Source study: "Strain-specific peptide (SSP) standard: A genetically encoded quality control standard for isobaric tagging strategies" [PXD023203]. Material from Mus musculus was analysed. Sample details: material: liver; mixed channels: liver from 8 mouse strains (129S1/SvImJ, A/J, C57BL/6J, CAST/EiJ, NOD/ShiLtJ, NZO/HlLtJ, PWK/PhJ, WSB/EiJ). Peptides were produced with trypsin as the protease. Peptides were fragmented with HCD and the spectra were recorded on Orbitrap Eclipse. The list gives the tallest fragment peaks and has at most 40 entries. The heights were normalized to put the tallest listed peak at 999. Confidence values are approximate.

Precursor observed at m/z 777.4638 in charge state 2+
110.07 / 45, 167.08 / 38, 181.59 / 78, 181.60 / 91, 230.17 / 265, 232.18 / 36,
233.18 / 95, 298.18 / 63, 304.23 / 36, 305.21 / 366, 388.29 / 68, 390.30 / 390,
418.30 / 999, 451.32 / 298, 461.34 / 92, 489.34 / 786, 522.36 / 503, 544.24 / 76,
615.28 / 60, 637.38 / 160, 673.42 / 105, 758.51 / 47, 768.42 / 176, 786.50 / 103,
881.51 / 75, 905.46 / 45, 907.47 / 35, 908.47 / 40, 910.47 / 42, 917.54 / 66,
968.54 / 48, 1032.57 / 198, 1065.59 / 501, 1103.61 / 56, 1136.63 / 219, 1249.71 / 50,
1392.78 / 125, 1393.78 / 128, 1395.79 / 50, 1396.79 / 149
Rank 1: [+304.2071]-LAPSLMDAK[+304.2071], confident
Mods: a TMTpro tag on the N-terminus and a TMTpro tag on K9
Molecular formula: C57[13C]14H122N12[15N]4O19S
Calculated monoisotopic mass: 1552.9144 Da
Precursor mass error: -0.9 ppm
Bond coverage: 8 of 8
Taxon: Mus musculus
Residues the ladder does not order: none
Annotation: 418.30 = b1, 489.34 = b2, 522.36 = y2, 1065.59 = y7, 390.30 = a1, 305.21 = tag ion, 451.32 = y1, 1136.63 = y8, 1032.57 = b7, 768.42 = y4, 637.38 = y3, 673.42 = b4, 786.50 = b5, 461.34 = a2, 544.24 = int PSLMD, 881.51 = y5, 917.54 = b6, 298.18 = int PSL, 615.28 = int PSLMDA, 1103.61 = b8, 968.54 = y6, 758.51 = a5